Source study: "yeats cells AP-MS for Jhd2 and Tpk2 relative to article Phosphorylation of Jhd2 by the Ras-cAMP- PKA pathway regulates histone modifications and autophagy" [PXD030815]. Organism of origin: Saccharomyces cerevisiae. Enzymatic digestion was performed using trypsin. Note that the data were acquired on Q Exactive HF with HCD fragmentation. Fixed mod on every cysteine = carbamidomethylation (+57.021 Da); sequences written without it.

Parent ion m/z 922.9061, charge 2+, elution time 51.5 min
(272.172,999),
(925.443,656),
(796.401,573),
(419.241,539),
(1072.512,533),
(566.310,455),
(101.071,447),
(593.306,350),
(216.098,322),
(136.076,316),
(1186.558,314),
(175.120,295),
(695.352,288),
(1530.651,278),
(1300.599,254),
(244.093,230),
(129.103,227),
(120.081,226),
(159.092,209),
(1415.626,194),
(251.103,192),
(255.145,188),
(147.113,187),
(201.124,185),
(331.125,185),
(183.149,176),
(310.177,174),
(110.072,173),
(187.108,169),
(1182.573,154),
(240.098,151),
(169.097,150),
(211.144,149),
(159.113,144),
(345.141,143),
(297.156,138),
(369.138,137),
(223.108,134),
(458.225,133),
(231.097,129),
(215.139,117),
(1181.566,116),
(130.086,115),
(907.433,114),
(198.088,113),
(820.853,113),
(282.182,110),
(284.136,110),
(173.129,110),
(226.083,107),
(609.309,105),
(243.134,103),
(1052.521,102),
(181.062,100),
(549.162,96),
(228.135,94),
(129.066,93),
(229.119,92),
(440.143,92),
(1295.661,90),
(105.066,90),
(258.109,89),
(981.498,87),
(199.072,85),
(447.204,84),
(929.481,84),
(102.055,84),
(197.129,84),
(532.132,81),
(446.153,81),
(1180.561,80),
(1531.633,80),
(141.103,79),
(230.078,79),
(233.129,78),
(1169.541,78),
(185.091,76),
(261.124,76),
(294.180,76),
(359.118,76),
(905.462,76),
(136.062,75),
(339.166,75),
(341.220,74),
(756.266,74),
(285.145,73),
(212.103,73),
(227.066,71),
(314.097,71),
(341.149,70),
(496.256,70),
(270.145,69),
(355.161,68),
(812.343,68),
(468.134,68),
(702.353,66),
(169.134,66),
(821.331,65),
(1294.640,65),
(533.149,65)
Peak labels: {"y1": 175.120, "y2": 272.172, "y3": 419.241, "y4": 566.310, "y5": 695.352, "y6": 796.401, "y7": 925.443, "y8": 1072.512, "y9": 1186.558, "y10": 1300.599, "y11": 1415.626, "y12": 1530.651, "b2": 187.108, "y2-NH3": 255.145, "y7-H2O": 907.433, "y13-H2O^2": 820.853, "b2-H2O": 169.097, "b3-H2O": 297.156, "a2": 159.113, "int. SQ-H2O": 198.088, "int. SQ": 216.098, "int. DN": 230.078, "int. ET": 231.097, "int. QD": 244.093, "int. SQD": 331.125, "int. QDD": 359.118, "int. SQDD": 446.153, "imm. Q": 101.071, "imm. E": 102.055, "imm. F": 120.081}
Candidate: VSQDDNNFETEFFPR
Posterior probability: 0.99
Runners-up: none
Chemical formula: C81H113N21O29; Calculated monoisotopic mass: 1843.8013 Da; Mass error: -2.0 ppm; Matched intensity: 52%; Bond coverage: 13 of 14; Stretches of unproven order: V1-S2